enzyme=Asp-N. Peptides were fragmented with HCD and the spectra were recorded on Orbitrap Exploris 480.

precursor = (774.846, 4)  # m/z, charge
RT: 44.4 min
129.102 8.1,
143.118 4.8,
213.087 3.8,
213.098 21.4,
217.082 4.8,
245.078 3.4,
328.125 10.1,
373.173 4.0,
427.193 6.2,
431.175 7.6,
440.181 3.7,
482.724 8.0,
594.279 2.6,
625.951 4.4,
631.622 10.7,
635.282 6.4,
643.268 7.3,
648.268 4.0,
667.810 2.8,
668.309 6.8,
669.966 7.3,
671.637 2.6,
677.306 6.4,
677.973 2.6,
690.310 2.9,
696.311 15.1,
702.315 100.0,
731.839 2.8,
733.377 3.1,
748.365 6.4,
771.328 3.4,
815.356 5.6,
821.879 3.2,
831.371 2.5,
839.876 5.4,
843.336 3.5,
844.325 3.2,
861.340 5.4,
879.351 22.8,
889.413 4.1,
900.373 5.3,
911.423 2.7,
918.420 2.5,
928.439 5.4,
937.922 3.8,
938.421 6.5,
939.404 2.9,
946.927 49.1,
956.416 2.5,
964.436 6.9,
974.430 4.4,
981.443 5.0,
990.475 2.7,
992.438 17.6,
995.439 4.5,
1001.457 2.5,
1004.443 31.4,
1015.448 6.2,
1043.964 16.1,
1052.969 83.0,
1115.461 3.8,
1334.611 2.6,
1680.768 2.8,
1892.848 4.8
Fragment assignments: 702.315 is y19^3 | 1052.969 is y19^2 | 946.927 is y17^2 | 1004.443 is y18^2 | 879.351 is b8 | 213.098 is y2 | 992.438 is b9 | 1043.964 is y19-18^2 | 631.622 is y17^3 | 328.125 is y3 | 431.175 is b8-18^2 | 643.268 is y6 | 669.966 is y18^3 | 964.436 is a9 | 938.421 is y17-17^2 | 427.193 is y4 | 815.356 is b8-64 | 861.340 is b8-18 | 928.439 is b9-64 | 900.373 is y8 | 217.082 is a2 | 1892.848 is y17 | 995.439 is y18-18^2 | 974.430 is b9-18 | 648.268 is b5 | 373.173 is b3 | 213.087 is int PN[Deamidated] | 937.922 is y17-18^2 | 1115.461 is y10 | 440.181 is b8^2 | 771.328 is y7 | 245.078 is b2 | 690.310 is b19^3 | 918.420 is y16^2
Best match: DEKM[Oxidation]QSSGIPN[Deamidated]GGHIRQESQEQSEVDHG
Confidence: almost certain, 99%
Monoisotopic mass: 3095.3486 Da
Explained intensity: 78%
Cleavages seen: 16 of 27
Neutral mass: 3095.355 Da
Order taken from the database: D1-E2, M4-Q5, S6-G8, G13-E18, S23-E24, H27-G28